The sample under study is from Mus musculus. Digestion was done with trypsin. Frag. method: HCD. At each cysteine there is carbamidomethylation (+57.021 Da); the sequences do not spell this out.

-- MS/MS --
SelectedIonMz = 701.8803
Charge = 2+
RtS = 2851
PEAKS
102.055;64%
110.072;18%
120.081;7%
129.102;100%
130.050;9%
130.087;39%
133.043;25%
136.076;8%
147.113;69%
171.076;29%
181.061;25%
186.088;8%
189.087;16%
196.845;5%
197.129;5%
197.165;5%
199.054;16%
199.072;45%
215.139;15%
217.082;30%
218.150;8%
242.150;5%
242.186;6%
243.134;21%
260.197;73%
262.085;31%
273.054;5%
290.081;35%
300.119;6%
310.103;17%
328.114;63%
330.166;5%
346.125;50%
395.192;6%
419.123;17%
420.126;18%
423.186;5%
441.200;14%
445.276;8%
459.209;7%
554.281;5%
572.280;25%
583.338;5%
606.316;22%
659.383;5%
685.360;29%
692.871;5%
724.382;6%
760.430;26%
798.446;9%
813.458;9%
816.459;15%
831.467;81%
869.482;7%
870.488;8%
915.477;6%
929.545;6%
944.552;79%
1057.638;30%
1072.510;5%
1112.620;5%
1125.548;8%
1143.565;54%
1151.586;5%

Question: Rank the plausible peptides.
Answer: ESELLATRQDLK (0.99)

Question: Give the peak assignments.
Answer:
- a1, 102.06
- y1-H2O, 129.10
- y1-NH3, 130.09
- y1, 147.11
- a2, 189.09
- b2-H2O, 199.07
- internal EL-CO, 215.14
- b2, 217.08
- y2-H2O, 242.19
- internal EL, 243.13
- y2, 260.20
- b3-H2O, 328.11
- internal SEL, 330.17
- b3, 346.13
- b4-H2O, 441.20
- b4, 459.21
- b5-H2O, 554.28
- b10(2+), 572.28
- y5, 659.38
- precursor-H2O(2+), 692.87
- y6, 760.43
- y7-H2O, 813.46
- y7, 831.47
- y8, 944.55
- y9, 1057.64
- b10-H2O, 1125.55
- b10, 1143.57

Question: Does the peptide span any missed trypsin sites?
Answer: Cleavage did not occur after R8; the total is 1.

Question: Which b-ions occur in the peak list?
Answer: b2, b3, b4 and b10.